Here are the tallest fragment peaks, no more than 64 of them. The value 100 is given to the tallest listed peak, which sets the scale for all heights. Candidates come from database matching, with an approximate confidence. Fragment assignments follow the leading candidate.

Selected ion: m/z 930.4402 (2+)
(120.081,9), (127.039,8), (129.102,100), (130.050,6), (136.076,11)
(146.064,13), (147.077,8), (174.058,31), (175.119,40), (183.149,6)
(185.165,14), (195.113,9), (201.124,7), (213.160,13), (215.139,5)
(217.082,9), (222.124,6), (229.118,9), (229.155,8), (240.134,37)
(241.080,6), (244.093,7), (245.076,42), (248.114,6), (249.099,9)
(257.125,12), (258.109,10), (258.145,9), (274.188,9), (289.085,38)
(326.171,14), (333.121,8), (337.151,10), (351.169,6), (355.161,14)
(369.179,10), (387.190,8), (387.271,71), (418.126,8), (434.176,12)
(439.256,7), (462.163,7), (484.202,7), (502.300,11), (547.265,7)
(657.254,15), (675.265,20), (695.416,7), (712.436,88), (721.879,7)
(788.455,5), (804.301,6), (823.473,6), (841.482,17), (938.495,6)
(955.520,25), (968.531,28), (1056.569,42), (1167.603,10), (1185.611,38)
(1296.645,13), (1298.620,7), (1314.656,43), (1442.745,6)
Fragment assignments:
175.119 y1 +R
274.188 y2 +V
387.271 y3 +L
502.300 y4 +D
712.436 y6 +PL
841.482 y7 +E
955.520 y8 +N
1056.569 y9 +T
1185.611 y10 +E
1314.656 y11 +E
1442.745 y12 +K
721.879 y12^2
174.058 b1 +(ac)-M
289.085 b2 +D
418.126 b3 +E
675.265 b5 +KE
804.301 b6 +E
695.416 y6-NH3
823.473 y7-H2O
938.495 y8-NH3
1167.603 y10-H2O
1296.645 y11-H2O
657.254 b5-H2O
146.064 a1
185.165 internal LV-CO
201.124 internal LD-CO
213.160 internal LV
217.082 internal DE-CO
229.118 internal LD
240.134 internal EK-H2O
244.093 internal NE
245.076 internal DE
258.145 internal EK
326.171 internal PLD
369.179 internal EKE-H2O
387.190 internal EKE
439.256 internal PLDL
Sequences that fit:
  (ac)-MDEKEETNEPLDLVR, probability 99%
Modifications: acetylation on the N-terminus
Molecular formula: C77H126N20O31S
Calculated mass: 1858.8619 Da
Error: +2.1 ppm
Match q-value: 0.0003
Order not fixed by the main ion series: P10-L11

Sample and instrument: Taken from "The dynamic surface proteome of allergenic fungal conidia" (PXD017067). Live conidia washed in ammonium bicarbonate, shaved with trypsin for 5 min, filtered and dried; secreted proteins purified by C4 SPE and digested. Nano-RSLC C18 reversed-phase, Q Exactive Plus/HF, positive mode, Top10 DDA with HCD. Digestion: trypsin.